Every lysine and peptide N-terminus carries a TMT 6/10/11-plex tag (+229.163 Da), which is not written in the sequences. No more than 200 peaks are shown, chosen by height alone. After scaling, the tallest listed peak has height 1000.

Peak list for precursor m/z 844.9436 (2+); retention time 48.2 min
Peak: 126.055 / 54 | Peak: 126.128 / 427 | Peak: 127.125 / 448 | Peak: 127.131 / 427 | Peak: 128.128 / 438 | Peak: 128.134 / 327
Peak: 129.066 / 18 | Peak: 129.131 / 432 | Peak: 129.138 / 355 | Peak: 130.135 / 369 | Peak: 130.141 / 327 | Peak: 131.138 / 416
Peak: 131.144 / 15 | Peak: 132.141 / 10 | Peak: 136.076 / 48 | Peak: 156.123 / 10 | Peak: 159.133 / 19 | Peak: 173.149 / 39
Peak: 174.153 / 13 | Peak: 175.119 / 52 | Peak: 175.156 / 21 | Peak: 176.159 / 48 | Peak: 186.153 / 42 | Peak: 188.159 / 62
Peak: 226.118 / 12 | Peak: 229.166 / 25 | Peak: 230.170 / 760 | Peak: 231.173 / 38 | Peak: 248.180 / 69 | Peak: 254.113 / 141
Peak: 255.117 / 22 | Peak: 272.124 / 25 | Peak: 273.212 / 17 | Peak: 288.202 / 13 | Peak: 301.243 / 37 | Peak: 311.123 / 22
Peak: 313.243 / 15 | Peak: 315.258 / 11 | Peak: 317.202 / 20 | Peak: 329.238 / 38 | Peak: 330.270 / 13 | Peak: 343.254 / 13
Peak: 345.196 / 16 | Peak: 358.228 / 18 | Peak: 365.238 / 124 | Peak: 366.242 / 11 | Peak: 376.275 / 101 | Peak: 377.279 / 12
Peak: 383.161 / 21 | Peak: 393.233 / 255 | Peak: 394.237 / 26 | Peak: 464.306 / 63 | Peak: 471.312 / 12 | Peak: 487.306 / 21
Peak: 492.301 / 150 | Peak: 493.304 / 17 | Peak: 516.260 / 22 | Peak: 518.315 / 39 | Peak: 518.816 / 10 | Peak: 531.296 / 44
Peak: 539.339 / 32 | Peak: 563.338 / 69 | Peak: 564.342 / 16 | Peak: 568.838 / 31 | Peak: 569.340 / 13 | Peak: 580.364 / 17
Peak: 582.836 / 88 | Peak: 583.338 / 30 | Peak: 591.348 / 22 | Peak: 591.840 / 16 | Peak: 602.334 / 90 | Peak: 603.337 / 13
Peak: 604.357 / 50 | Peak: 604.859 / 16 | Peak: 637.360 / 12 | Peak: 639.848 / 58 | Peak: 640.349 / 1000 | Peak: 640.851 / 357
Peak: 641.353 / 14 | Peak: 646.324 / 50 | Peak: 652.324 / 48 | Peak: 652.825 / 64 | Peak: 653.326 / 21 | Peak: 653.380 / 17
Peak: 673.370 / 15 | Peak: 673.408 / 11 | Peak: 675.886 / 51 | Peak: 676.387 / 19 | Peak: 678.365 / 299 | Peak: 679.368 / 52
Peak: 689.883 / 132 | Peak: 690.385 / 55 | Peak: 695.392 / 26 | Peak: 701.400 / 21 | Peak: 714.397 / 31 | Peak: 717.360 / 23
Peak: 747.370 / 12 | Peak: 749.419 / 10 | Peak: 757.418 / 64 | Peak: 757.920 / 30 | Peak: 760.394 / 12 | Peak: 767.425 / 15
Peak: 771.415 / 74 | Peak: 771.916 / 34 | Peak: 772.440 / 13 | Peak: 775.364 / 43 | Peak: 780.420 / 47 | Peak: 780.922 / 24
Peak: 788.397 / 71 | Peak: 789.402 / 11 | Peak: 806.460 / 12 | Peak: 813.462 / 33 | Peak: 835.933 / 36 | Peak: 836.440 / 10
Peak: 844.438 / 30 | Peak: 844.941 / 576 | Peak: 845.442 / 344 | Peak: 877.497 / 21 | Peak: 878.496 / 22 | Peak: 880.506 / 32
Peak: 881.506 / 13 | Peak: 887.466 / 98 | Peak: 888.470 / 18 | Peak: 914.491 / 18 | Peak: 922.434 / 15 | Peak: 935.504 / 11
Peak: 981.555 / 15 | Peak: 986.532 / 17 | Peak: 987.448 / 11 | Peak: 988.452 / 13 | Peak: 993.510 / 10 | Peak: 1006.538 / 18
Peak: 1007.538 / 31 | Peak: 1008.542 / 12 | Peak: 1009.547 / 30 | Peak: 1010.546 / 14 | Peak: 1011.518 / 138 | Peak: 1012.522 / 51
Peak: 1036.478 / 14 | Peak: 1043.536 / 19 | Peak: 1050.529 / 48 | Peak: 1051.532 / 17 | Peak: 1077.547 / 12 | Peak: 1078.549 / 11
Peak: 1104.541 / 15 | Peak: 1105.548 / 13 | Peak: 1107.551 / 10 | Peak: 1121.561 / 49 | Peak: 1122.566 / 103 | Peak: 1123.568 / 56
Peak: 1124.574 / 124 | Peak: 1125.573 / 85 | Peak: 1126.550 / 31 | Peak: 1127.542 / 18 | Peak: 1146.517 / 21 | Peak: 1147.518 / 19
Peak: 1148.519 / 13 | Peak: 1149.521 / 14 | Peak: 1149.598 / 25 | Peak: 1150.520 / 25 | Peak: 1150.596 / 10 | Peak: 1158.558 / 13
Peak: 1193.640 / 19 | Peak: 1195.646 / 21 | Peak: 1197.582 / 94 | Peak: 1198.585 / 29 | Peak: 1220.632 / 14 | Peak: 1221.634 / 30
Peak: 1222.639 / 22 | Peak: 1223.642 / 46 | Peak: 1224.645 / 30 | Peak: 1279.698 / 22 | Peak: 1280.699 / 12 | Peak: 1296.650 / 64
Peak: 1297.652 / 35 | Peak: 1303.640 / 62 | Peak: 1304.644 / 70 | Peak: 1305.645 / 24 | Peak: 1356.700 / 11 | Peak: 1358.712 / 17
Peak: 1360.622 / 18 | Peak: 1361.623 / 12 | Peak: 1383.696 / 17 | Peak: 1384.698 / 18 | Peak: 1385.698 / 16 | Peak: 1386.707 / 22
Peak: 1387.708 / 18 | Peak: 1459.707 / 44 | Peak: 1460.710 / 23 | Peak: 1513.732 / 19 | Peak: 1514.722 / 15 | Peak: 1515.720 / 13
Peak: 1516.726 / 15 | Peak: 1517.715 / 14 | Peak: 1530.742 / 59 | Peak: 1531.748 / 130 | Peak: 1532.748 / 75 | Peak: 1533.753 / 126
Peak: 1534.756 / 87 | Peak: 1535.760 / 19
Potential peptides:
* YVADKEDVYE [confident]
Modifications: only the fixed ones
Calculated monoisotopic mass: 1687.8711 Da
Bond coverage: 9 of 9
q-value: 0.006
Measured neutral mass: 1687.873 Da
Labelled peaks: y2 (311.12) | y6 (1011.52) | y7 (1126.55) | y8 (1197.58) | y9 (1296.65) | b1 (393.23) | b2 (492.30) | b3 (563.34) | b4 (678.37) | b5++ (518.32) | b6++ (582.84) | b7 (1279.70) | b7++ (640.35) | b8++ (689.88) | b9++ (771.42) | y6-H2O (993.51) | a1 (365.24) | a2 (464.31) | precursor-H2O++ (835.93) | precursor++ (844.94) | int. KE (487.31) | int. DKE (602.33) | int. ADKE (673.37) | int. KEDV (701.40) | int. DKED (717.36) | immonium Y (136.08) | whole tag (230.17) | reporter (126.13) | reporter (127.13) | reporter (127.13) | reporter (128.13) | reporter (128.13) | reporter (129.13) | reporter (129.14) | reporter (130.14) | reporter (130.14) | reporter (131.14) | reporter (131.14) | reporter iso1 (132.14) | whole tag iso1 (231.17) | a1 iso1 (366.24) | b1 iso1 (394.24) | b2 iso1 (493.30) | b5++ iso1 (518.82) | b3 iso1 (564.34) | b6++ iso1 (583.34) | int. DKE iso1 (603.34) | b7++ iso1 (640.85) | b7++ iso2 (641.35) | b4 iso1 (679.37) | b8++ iso1 (690.39) | b9++ iso1 (771.92) | precursor-H2O++ iso1 (836.44) | precursor++ iso1 (845.44) | y6 iso1 (1012.52) | y8 iso1 (1198.59) | b7 iso1 (1280.70) | y9 iso1 (1297.65)

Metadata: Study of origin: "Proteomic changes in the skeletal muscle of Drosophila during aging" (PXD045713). Origin (species): Drosophila melanogaster. The sample: run type: fraction series; strain: w1118; material: thorax (skeletal muscle), male; mixed conditions: age 1 week and 8 weeks; fraction: 6. Proteins were subjected to digestion with trypsin. Precursors were fragmented using HCD; instrument: Orbitrap Fusion.